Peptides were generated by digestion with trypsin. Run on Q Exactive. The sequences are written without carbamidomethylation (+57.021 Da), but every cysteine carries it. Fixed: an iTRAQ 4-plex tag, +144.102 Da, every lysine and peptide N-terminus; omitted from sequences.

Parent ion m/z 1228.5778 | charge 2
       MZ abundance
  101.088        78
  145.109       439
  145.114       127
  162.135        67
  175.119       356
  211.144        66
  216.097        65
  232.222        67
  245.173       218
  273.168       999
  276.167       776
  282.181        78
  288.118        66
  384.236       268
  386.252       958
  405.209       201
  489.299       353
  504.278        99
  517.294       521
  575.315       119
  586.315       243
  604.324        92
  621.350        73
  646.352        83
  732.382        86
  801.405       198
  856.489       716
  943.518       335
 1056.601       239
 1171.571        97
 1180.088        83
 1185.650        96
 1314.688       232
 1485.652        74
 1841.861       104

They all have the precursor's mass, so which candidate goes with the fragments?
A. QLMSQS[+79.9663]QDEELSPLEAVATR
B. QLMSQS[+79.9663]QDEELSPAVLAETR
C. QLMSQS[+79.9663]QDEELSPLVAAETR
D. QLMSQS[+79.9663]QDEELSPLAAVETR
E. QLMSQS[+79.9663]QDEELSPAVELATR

QLMSQS[+79.9663]QDEELSPLAAVETR, candidate D.

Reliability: 98%
Matched peaks: 273.168 b1 | 386.252 b2 | 276.167 y2 | 856.489 y8 | 517.294 b3 | 145.109 cleaved tag | 175.119 y1 | 489.299 a3 | 943.518 y9 | 586.315 b4-H2O | 1056.601 y10 | 1314.688 y12 | 245.173 a1 | 405.209 y3 | 801.405 b6-H3PO4 | 575.315 y5 | 504.278 y4 | 1185.650 y11 | 604.324 b4 | 732.382 b5 | 646.352 y6 | 282.181 internal-PLA | 211.144 internal-PL | 216.097 internal-SQ